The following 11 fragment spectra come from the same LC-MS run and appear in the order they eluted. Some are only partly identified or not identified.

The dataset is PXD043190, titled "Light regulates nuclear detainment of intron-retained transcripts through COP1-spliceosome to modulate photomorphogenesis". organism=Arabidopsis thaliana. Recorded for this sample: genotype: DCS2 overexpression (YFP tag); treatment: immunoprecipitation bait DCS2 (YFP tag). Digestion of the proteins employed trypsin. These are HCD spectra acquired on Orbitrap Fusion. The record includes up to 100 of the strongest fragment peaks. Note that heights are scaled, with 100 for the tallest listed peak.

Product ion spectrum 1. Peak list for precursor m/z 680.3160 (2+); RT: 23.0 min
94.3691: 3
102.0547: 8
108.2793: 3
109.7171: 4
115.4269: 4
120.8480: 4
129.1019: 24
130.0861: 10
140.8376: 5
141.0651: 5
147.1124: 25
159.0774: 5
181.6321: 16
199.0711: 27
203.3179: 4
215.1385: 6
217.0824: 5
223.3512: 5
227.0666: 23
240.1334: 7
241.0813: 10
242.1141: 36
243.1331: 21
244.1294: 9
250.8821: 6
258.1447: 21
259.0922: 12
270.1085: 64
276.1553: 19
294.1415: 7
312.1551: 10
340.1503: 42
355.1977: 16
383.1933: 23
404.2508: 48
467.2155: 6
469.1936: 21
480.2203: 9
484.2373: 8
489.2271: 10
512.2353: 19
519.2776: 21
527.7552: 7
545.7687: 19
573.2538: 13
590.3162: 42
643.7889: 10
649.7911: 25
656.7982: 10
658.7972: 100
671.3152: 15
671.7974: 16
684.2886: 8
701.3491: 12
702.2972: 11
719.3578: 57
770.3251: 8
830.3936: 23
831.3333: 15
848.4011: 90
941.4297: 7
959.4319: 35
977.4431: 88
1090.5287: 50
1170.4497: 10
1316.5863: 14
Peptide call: ASE(-h2o)LEEEADKEK
Conf.: 60%
Lower-ranked matches: AS(-h2o)ELEEEADKEK - 30%
Too few site-determining ions to place the modification firmly.
Species: Arabidopsis thaliana
Annotated peaks for the leading candidate: 147.1124 (y1) | 276.1553 (y2) | 404.2508 (y3) | 519.2776 (y4) | 590.3162 (y5) | 719.3578 (y6) | 848.4011 (y7) | 977.4431 (y8) | 489.2271 (y8^2) | 1090.5287 (y9) | 545.7687 (y9^2) | 159.0774 (b2) | 270.1085 (b3) | 383.1933 (b4) | 512.2353 (b5) | 770.3251 (b7) | 129.1019 (y1-H2O) | 130.0861 (y1-NH3) | 258.1447 (y2-H2O) | 701.3491 (y6-H2O) | 830.3936 (y7-H2O) | 959.4319 (y8-H2O) | 480.2203 (y8-H2O^2) | 141.0651 (b2-H2O) | 242.1141 (a3) | 355.1977 (a4) | 484.2373 (a5) | 671.3152 (precursor-H2O^2) | 199.0711 (internal SE(-h2o)) | 215.1385 (internal LE-CO) | 241.0813 (internal EE-H2O) | 243.1331 (internal LE) | 244.1294 (internal DK) | 259.0922 (internal EE) | 312.1551 (internal SE(-h2o)L) | 102.0547 (E immonium)

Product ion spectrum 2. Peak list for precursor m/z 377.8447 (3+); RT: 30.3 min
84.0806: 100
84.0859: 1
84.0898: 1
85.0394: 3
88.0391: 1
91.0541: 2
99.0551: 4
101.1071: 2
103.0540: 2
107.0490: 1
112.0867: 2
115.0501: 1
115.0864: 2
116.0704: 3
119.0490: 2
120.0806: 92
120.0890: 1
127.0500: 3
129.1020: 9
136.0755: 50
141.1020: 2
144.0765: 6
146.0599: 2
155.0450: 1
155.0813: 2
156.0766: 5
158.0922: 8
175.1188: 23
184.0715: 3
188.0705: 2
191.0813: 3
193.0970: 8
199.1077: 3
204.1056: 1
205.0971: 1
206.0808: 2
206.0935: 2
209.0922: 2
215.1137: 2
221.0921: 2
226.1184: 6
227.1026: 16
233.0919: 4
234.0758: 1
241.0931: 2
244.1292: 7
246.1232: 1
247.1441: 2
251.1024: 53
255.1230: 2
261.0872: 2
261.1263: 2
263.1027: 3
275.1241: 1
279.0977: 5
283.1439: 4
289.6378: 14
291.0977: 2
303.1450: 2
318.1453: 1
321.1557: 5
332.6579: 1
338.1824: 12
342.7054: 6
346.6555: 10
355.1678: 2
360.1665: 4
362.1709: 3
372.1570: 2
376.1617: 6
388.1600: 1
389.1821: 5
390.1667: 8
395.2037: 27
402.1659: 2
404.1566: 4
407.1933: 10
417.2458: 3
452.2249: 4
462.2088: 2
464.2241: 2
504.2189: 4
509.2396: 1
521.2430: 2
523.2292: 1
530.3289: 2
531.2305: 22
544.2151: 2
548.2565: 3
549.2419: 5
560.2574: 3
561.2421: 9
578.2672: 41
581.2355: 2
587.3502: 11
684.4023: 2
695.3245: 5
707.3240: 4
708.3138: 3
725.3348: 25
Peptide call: KDYFGS(-h2o)GGYR
Conf.: 90%
Matched intensity: 75%
Annotated peaks: 175.1188 (y1) | 338.1824 (y2) | 395.2037 (y3) | 452.2249 (y4) | 521.2430 (y5) | 261.1263 (y5^2) | 578.2672 (y6) | 289.6378 (y6^2) | 725.3348 (y7) | 244.1292 (b2) | 407.1933 (b3) | 158.0922 (y1-NH3) | 321.1557 (y2-NH3) | 504.2189 (y5-NH3) | 560.2574 (y6-H2O) | 561.2421 (y6-NH3) | 707.3240 (y7-H2O) | 708.3138 (y7-NH3) | 226.1184 (b2-H2O) | 227.1026 (b2-NH3) | 389.1821 (b3-H2O) | 390.1667 (b3-NH3) | 101.1071 (a1) | 99.0551 (internal GS(-h2o)-CO) | 115.0501 (internal GG) | 127.0500 (internal GS(-h2o)) | 184.0715 (internal GS(-h2o)G) | 193.0970 (internal GY-CO) | 205.0971 (internal FG) | 221.0921 (internal GY) | 241.0931 (internal GS(-h2o)GG) | 251.1024 (internal DY-CO) | 279.0977 (internal DY) | 84.0806 (K-NH3 immonium) | 88.0391 (D immonium) | 112.0867 (R-NH3 immonium) | 120.0806 (F immonium) | 136.0755 (Y immonium)

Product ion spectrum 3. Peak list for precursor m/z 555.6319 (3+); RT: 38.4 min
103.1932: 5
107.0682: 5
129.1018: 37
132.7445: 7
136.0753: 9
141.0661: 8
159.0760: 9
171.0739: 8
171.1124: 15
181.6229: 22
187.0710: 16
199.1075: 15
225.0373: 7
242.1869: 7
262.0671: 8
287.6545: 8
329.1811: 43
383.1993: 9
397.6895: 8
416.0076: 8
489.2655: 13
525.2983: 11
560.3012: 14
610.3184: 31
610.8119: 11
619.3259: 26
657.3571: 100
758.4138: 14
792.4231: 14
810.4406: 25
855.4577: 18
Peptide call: ADLKPPTSPTPASTGPK
Conf.: 99%
Matched intensity: 79% | Cleavage: one end was not made by the enzyme
Annotated peaks: 489.2655 (y5) | 560.3012 (y6) | 657.3571 (y7) | 329.1811 (y7^2) | 758.4138 (y8) | 855.4577 (y9) | 619.3259 (y13^2) | 187.0710 (b2) | 525.2983 (b5) | 810.4406 (b8) | 129.1018 (y1-H2O) | 610.3184 (y13-H2O^2) | 610.8119 (y13-NH3^2) | 792.4231 (b8-H2O) | 159.0760 (a2) | 171.1124 (internal PT-CO) | 199.1075 (internal PT) | 242.1869 (internal LK)

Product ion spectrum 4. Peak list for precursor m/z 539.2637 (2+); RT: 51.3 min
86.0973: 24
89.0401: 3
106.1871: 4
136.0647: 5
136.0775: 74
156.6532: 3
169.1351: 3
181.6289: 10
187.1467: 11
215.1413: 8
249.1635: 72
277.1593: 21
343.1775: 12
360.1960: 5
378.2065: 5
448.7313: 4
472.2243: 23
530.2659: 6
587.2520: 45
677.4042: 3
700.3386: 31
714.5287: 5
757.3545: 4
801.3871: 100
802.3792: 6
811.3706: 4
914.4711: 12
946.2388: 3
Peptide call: YLTLDEAD(-h2o)R
Conf.: 85%
Matched intensity: 89% | Species: Arabidopsis thaliana
Annotated peaks: 343.1775 (y3) | 472.2243 (y4) | 587.2520 (y5) | 700.3386 (y6) | 801.3871 (y7) | 914.4711 (y8) | 277.1593 (b2) | 378.2065 (b3) | 448.7313 (y8-H2O^2) | 360.1960 (b3-H2O) | 249.1635 (a2) | 530.2659 (precursor-H2O^2) | 187.1467 (internal LT-CO) | 215.1413 (internal LT) | 86.0973 (L/I immonium) | 136.0775 (Y immonium)

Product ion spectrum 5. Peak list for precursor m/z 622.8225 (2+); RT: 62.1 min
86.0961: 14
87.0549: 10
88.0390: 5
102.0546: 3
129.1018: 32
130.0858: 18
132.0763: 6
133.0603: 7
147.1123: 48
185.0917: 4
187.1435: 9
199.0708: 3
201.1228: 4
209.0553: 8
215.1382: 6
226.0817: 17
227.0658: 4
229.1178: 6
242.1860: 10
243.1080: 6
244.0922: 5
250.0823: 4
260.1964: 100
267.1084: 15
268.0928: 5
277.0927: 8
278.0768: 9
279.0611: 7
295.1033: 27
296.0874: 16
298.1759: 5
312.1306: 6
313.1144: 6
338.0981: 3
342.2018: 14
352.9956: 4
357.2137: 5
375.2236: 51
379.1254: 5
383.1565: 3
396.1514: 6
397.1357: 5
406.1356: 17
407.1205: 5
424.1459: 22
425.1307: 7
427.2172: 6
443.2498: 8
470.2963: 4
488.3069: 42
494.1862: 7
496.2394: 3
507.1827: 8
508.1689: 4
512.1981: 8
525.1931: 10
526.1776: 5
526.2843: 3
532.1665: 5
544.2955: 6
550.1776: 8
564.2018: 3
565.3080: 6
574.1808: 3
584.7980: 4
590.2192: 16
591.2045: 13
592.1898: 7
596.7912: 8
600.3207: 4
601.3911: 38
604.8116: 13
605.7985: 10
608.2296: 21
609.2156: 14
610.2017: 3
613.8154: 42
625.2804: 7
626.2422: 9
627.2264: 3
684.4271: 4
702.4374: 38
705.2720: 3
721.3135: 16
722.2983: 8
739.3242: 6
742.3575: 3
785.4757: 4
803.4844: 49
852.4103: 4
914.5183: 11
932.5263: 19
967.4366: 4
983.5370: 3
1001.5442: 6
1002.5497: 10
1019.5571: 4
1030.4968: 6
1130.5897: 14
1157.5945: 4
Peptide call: N(-nh3)QSETTLLDLK
Conf.: 65%
Lower-ranked matches: NQ(-nh3)SETTLLDLK - 10%
Too few site-determining ions to place the modification firmly.
Annotated peaks for the leading candidate: 147.1123 (y1) | 260.1964 (y2) | 375.2236 (y3) | 488.3069 (y4) | 601.3911 (y5) | 702.4374 (y6) | 803.4844 (y7) | 932.5263 (y8) | 1019.5571 (y9) | 226.0817 (b2) | 313.1144 (b3) | 129.1018 (y1-H2O) | 130.0858 (y1-NH3) | 242.1860 (y2-H2O) | 357.2137 (y3-H2O) | 470.2963 (y4-H2O) | 684.4271 (y6-H2O) | 785.4757 (y7-H2O) | 914.5183 (y8-H2O) | 1001.5442 (y9-H2O) | 1130.5897 (y10-NH3) | 565.3080 (y10-H2O^2) | 209.0553 (b2-NH3) | 295.1033 (b3-H2O) | 296.0874 (b3-NH3) | 424.1459 (b4-H2O) | 425.1307 (b4-NH3) | 525.1931 (b5-H2O) | 526.1776 (b5-NH3) | 626.2422 (b6-H2O) | 627.2264 (b6-NH3) | 739.3242 (b7-H2O) | 852.4103 (b8-H2O) | 967.4366 (b9-H2O) | 613.8154 (precursor-H2O^2) | 187.1435 (internal TL-CO) | 201.1228 (internal LD-CO) | 215.1382 (internal TL) | 229.1178 (internal LD) | 342.2018 (internal LLD) | 443.2498 (internal TLLD) | 86.0961 (L/I immonium) | 88.0390 (D immonium) | 102.0546 (E immonium)

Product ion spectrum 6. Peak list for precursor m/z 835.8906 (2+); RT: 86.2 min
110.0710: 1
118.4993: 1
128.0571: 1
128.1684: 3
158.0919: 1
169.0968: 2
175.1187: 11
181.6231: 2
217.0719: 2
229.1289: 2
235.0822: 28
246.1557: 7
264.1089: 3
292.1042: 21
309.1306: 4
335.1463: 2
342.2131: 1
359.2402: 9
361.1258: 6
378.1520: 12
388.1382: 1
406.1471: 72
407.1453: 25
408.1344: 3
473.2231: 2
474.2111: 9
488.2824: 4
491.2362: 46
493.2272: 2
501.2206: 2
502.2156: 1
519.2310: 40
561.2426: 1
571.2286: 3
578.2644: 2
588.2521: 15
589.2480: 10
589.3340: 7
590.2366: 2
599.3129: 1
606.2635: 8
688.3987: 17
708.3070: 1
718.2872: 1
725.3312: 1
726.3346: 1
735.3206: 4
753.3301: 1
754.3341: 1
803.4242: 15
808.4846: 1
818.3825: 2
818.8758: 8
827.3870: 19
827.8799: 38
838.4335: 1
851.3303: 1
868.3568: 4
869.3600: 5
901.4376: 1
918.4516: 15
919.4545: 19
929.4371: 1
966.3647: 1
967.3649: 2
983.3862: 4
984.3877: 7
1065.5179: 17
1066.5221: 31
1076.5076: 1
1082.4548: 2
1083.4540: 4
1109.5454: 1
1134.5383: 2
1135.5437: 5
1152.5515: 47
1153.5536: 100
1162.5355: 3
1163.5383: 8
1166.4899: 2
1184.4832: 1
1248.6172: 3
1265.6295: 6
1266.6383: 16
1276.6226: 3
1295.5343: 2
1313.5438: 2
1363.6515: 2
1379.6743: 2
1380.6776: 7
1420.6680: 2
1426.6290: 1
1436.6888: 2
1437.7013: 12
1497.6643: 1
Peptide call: HN(-nh3)GNISFDDVTEIAR
Conf.: 75%
Annotated peaks: 175.1187 (y1) | 246.1557 (y2) | 359.2402 (y3) | 488.2824 (y4) | 589.3340 (y5) | 688.3987 (y6) | 803.4242 (y7) | 918.4516 (y8) | 1065.5179 (y9) | 1152.5515 (y10) | 1265.6295 (y11) | 1379.6743 (y12) | 1436.6888 (y13) | 235.0822 (b2) | 292.1042 (b3) | 406.1471 (b4) | 519.2310 (b5) | 606.2635 (b6) | 753.3301 (b7) | 868.3568 (b8) | 983.3862 (b9) | 1082.4548 (b10) | 158.0919 (y1-NH3) | 229.1289 (y2-NH3) | 342.2131 (y3-NH3) | 1134.5383 (y10-H2O) | 1248.6172 (y11-NH3) | 217.0719 (b2-H2O) | 388.1382 (b4-H2O) | 501.2206 (b5-H2O) | 588.2521 (b6-H2O) | 735.3206 (b7-H2O) | 851.3303 (b8-NH3) | 966.3647 (b9-NH3) | 264.1089 (a3) | 378.1520 (a4) | 491.2362 (a5) | 578.2644 (a6) | 725.3312 (a7) | 110.0710 (H immonium) | 967.3649 (b9-NH3 iso1)

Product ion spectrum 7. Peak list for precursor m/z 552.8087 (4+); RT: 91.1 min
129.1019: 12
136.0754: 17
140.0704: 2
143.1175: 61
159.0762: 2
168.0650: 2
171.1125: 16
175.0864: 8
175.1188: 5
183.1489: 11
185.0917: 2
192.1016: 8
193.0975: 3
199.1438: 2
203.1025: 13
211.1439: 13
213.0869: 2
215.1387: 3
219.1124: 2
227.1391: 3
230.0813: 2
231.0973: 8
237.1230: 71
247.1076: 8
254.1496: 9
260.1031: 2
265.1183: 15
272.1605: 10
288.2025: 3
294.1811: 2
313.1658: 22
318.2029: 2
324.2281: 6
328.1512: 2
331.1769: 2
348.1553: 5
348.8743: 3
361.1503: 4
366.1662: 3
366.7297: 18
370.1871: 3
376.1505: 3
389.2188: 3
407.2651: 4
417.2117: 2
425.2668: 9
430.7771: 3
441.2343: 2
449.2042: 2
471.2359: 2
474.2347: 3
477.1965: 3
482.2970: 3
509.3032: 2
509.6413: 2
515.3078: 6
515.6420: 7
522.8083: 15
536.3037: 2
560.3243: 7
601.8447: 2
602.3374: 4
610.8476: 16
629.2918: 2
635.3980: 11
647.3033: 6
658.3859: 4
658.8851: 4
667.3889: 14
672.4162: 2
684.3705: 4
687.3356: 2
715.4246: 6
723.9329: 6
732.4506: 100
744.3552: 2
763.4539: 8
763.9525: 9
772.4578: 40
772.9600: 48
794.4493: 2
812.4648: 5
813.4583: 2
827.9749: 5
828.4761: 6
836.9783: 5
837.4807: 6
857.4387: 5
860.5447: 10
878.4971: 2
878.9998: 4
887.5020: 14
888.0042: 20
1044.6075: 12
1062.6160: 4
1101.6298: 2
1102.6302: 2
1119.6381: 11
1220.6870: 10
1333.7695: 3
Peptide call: GITYTEPLLTGW(ox)KPPLHIR
Conf.: 90%
Matched intensity: 82% | Species: Arabidopsis thaliana
Annotated peaks: 175.1188 (y1) | 288.2025 (y2) | 635.3980 (y5) | 318.2029 (y5^2) | 732.4506 (y6) | 366.7297 (y6^2) | 860.5447 (y7) | 430.7771 (y7^2) | 1062.6160 (y8) | 1119.6381 (y9) | 560.3243 (y9^2) | 1220.6870 (y10) | 610.8476 (y10^2) | 1333.7695 (y11) | 667.3889 (y11^2) | 723.9329 (y12^2) | 772.4578 (y13^2) | 515.3078 (y13^3) | 836.9783 (y14^2) | 887.5020 (y15^2) | 171.1125 (b2) | 272.1605 (b3) | 715.4246 (y6-NH3) | 601.8447 (y10-H2O^2) | 602.3374 (y10-NH3^2) | 658.3859 (y11-H2O^2) | 763.4539 (y13-H2O^2) | 827.9749 (y14-H2O^2) | 878.4971 (y15-H2O^2) | 254.1496 (b3-H2O) | 417.2117 (b4-H2O) | 647.3033 (b6-H2O) | 744.3552 (b7-H2O) | 857.4387 (b8-H2O) | 143.1175 (a2) | 159.0762 (internal TG) | 183.1489 (internal PL-CO) | 203.1025 (internal TE-CO) | 211.1439 (internal PL) | 213.0869 (internal TE-H2O) | 215.1387 (internal IT) | 231.0973 (internal TE) | 237.1230 (internal TY-CO) | 247.1076 (internal TY-H2O) | 260.1031 (internal GW(ox)) | 265.1183 (internal TY) | 324.2281 (internal PLL) | 328.1512 (internal TEP) | 331.1769 (internal W(ox)K) | 348.1553 (internal TYT-H2O) | 361.1503 (internal TGW(ox)) | 366.1662 (internal TYT) | 441.2343 (internal TEPL) | 474.2347 (internal LTGW(ox)) | 482.2970 (internal PLLTG) | 684.3705 (internal PLLTGW(ox)) | 136.0754 (Y immonium) | 515.6420 (y13^3 iso1) | 658.8851 (y11-H2O^2 iso1) | 763.9525 (y13-H2O^2 iso1) | 772.9600 (y13^2 iso1) | 828.4761 (y14-H2O^2 iso1) | 837.4807 (y14^2 iso1) | 878.9998 (y15-H2O^2 iso1) | 888.0042 (y15^2 iso1)

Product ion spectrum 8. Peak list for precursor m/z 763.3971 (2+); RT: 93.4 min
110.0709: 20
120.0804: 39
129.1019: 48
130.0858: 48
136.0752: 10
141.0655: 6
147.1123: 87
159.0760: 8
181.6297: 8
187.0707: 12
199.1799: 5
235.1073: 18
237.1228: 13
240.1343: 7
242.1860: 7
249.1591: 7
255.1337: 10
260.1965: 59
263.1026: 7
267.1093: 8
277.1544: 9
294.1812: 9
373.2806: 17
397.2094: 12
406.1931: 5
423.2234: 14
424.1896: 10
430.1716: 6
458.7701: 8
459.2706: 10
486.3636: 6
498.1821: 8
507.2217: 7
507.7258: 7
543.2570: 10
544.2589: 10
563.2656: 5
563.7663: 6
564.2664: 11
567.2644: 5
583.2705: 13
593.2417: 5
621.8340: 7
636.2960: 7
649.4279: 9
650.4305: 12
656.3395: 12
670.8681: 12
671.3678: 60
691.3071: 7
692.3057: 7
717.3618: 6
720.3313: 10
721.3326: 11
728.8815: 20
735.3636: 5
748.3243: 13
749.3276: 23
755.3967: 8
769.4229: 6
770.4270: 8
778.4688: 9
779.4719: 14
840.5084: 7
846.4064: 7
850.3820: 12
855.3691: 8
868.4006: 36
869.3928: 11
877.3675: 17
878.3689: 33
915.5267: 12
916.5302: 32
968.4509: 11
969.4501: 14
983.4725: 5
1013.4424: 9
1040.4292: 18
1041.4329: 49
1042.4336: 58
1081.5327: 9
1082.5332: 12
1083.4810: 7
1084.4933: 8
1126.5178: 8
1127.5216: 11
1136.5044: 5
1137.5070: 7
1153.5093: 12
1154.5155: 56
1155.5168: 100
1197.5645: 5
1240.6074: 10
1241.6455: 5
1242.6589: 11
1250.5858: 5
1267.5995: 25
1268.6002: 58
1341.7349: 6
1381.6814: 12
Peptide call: ADVD(-h2o)DIHEYLLLK
Conf.: 40%
Lower-ranked matches: ADVDD(-h2o)IHEYLLLK - 40%
Too few site-determining ions to place the modification firmly.
Annotated peaks for the leading candidate: 147.1123 (y1) | 260.1965 (y2) | 373.2806 (y3) | 486.3636 (y4) | 649.4279 (y5) | 778.4688 (y6) | 915.5267 (y7) | 187.0707 (b2) | 498.1821 (b5) | 748.3243 (b7) | 877.3675 (b8) | 1040.4292 (b9) | 1153.5093 (b10) | 129.1019 (y1-H2O) | 130.0858 (y1-NH3) | 242.1860 (y2-H2O) | 159.0760 (a2) | 720.3313 (a7) | 406.1931 (internal EYL) | 430.1716 (internal HEY) | 543.2570 (internal IHEY) | 110.0709 (H immonium) | 136.0752 (Y immonium)

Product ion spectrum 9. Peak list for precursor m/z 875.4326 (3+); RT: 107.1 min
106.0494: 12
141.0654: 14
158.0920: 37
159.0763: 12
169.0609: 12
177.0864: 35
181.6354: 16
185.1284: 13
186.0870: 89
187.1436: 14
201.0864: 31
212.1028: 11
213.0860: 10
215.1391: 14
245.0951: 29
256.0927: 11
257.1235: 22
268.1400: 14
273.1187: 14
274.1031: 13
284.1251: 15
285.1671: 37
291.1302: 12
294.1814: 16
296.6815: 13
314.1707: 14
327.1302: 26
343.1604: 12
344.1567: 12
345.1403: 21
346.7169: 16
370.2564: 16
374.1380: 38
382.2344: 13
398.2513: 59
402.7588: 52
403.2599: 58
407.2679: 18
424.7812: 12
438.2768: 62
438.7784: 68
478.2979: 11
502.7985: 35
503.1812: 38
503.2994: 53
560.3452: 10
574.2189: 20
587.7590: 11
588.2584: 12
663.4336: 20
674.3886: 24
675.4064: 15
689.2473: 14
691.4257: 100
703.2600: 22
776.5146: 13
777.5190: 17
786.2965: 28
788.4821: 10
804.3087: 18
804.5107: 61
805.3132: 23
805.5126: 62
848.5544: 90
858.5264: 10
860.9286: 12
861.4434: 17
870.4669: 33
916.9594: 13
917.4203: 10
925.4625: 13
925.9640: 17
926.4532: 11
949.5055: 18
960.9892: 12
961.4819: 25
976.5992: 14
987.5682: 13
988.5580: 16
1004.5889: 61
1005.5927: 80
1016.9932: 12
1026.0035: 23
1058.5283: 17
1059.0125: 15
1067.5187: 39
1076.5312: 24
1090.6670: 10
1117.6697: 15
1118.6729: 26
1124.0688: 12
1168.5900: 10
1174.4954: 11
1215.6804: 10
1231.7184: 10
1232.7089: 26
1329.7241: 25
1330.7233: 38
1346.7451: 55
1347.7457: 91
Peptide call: QRIPPVLAELNDPM(ox)EEAETIANAS
Conf.: 99%
Matched intensity: 47% | Cleavage: one end was not made by the enzyme
Annotated peaks: 106.0494 (y1) | 177.0864 (y2) | 291.1302 (y3) | 285.1671 (b2) | 398.2513 (b3) | 296.6815 (b5^2) | 691.4257 (b6) | 804.5107 (b7) | 402.7588 (b7^2) | 438.2768 (b8^2) | 1004.5889 (b9) | 502.7985 (b9^2) | 1117.6697 (b10) | 1231.7184 (b11) | 1346.7451 (b12) | 159.0763 (y2-H2O) | 273.1187 (y3-H2O) | 274.1031 (y3-NH3) | 344.1567 (y4-H2O) | 345.1403 (y4-NH3) | 268.1400 (b2-NH3) | 858.5264 (b8-NH3) | 987.5682 (b9-NH3) | 1329.7241 (b12-NH3) | 370.2564 (a3) | 663.4336 (a6) | 776.5146 (a7) | 976.5992 (a9) | 257.1235 (internal ANA) | 294.1814 (internal PPV) | 314.1707 (internal LAE) | 327.1302 (internal NDP) | 343.1604 (internal LND) | 374.1380 (internal PM(ox)E) | 407.2679 (internal IPPV) | 503.1812 (internal PM(ox)EE) | 574.2189 (internal PM(ox)EEA) | 703.2600 (internal PM(ox)EEAE) | 438.7784 (b8^2 iso1) | 805.5126 (b7 iso1) | 1330.7233 (b12-NH3 iso1)

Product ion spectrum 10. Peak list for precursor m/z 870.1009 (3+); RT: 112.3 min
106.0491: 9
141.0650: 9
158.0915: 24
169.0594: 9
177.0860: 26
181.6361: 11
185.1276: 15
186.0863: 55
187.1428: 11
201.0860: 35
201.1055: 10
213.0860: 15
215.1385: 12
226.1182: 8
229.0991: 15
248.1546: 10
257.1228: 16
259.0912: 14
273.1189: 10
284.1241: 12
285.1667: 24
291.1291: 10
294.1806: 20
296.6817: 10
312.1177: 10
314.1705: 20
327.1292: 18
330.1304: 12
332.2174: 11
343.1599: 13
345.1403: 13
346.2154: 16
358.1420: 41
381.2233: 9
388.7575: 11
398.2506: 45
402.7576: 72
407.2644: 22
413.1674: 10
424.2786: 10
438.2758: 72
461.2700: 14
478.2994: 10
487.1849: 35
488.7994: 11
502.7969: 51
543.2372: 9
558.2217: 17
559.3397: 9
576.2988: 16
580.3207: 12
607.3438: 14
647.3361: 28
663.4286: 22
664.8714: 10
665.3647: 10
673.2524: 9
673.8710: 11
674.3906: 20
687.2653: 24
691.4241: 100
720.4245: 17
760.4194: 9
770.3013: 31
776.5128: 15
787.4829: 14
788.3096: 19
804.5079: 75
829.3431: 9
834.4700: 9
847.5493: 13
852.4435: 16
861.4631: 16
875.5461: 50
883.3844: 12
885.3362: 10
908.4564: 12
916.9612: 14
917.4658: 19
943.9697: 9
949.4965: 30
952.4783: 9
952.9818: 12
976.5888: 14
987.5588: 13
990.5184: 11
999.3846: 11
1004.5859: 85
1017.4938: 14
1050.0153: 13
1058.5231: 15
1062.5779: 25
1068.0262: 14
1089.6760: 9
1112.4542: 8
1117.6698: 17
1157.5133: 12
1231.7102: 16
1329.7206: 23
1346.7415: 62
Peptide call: QRIPPVLAELNDPMEEAETIANAS
Conf.: 99%
Matched intensity: 78% | Cleavage: one end was not made by the enzyme
Annotated peaks: 106.0491 (y1) | 177.0860 (y2) | 291.1291 (y3) | 576.2988 (y6) | 285.1667 (b2) | 398.2506 (b3) | 248.1546 (b4^2) | 296.6817 (b5^2) | 691.4241 (b6) | 346.2154 (b6^2) | 804.5079 (b7) | 402.7576 (b7^2) | 875.5461 (b8) | 438.2758 (b8^2) | 1004.5859 (b9) | 502.7969 (b9^2) | 1117.6698 (b10) | 559.3397 (b10^2) | 1231.7102 (b11) | 1346.7415 (b12) | 673.8710 (b12^2) | 852.4435 (b15^2) | 916.9612 (b16^2) | 952.4783 (b17^2) | 273.1189 (y3-H2O) | 345.1403 (y4-NH3) | 381.2233 (b3-NH3) | 674.3906 (b6-NH3) | 787.4829 (b7-NH3) | 987.5588 (b9-NH3) | 1329.7206 (b12-NH3) | 664.8714 (b12-H2O^2) | 665.3647 (b12-NH3^2) | 908.4564 (b16-NH3^2) | 943.9697 (b17-NH3^2) | 1058.5231 (b19-H2O^2) | 663.4286 (a6) | 776.5128 (a7) | 847.5493 (a8) | 976.5888 (a9) | 1089.6760 (a10) | 158.0915 (internal AN-CO) | 185.1276 (internal LA) | 186.0863 (internal AN) | 187.1428 (internal TI-CO) | 201.0860 (internal AE) | 201.1055 (internal PM-CO) | 213.0860 (internal DP) | 215.1385 (internal TI) | 229.0991 (internal PM) | 257.1228 (internal ANA) | 259.0912 (internal EE) | 294.1806 (internal PPV) | 312.1177 (internal EEA-H2O) | 314.1705 (internal LAE) | 327.1292 (internal NDP) | 330.1304 (internal EEA) | 343.1599 (internal LND) | 358.1420 (internal PME) | 407.2644 (internal IPPV) | 478.2994 (internal PPVLA) | 487.1849 (internal PMEE) | 558.2217 (internal PMEEA) | 607.3438 (internal PPVLAE) | 687.2653 (internal PMEEAE) | 917.4658 (b16^2 iso1) | 952.9818 (b17^2 iso1)

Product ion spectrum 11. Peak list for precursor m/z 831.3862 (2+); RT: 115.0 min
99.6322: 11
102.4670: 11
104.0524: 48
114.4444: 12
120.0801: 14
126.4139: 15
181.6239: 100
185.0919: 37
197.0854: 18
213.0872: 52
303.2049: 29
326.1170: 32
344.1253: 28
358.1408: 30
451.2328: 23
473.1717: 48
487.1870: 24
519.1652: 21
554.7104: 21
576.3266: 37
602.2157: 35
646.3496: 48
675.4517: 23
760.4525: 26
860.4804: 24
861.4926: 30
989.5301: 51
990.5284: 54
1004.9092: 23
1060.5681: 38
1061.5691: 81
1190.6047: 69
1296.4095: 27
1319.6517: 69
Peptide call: DPMEEAETIANASGVK
Conf.: 99%
Matched intensity: 45% | Cleavage: one end was not made by the enzyme
Annotated peaks: 303.2049 (y3) | 646.3496 (y7) | 860.4804 (y9) | 989.5301 (y10) | 1060.5681 (y11) | 213.0872 (b2) | 344.1253 (b3) | 473.1717 (b4) | 602.2157 (b5) | 326.1170 (b3-H2O) | 185.0919 (a2) | 487.1870 (internal PMEE) | 104.0524 (M immonium) | 990.5284 (y10 iso1)